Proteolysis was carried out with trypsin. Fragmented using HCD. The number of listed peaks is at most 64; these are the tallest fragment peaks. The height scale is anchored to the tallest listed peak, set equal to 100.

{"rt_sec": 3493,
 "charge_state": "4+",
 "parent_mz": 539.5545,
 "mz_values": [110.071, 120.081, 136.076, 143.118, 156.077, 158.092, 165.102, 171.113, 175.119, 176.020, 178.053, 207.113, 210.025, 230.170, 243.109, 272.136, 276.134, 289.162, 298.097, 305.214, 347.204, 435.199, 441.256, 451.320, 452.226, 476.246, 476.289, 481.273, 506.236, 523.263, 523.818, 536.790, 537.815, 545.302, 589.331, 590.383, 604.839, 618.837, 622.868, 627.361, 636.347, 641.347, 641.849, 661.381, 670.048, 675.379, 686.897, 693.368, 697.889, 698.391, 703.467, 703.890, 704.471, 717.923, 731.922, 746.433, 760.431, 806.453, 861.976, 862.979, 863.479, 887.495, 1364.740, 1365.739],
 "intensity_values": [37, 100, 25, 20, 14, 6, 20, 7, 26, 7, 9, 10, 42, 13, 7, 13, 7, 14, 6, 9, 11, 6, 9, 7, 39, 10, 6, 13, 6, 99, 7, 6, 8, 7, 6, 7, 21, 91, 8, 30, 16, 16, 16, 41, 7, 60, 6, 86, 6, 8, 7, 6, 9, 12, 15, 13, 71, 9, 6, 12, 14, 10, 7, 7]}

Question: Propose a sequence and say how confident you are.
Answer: FQGGK[TMTpro]REELIGIAYNR
Chance of being right: 99%
Close rivals: none close

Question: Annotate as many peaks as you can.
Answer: 120.081 (F immonium), 136.076 (Y immonium), 143.118 (int IG-CO), 158.092 (y1-NH3), 171.113 (int IG), 175.119 (y1), 243.109 (int QGG), 272.136 (y2-NH3), 276.134 (b2), 289.162 (y2), 305.214 (tag ion), 435.199 (y3-NH3), 452.226 (y3), 506.236 (y4-NH3), 523.263 (y4), 618.837 (b8++), 627.361 (y14+++), 636.347 (y5), 670.048 (y15+++), 675.379 (b9++), 693.368 (y6), 731.922 (b10++), 760.431 (b11++), 806.453 (y7)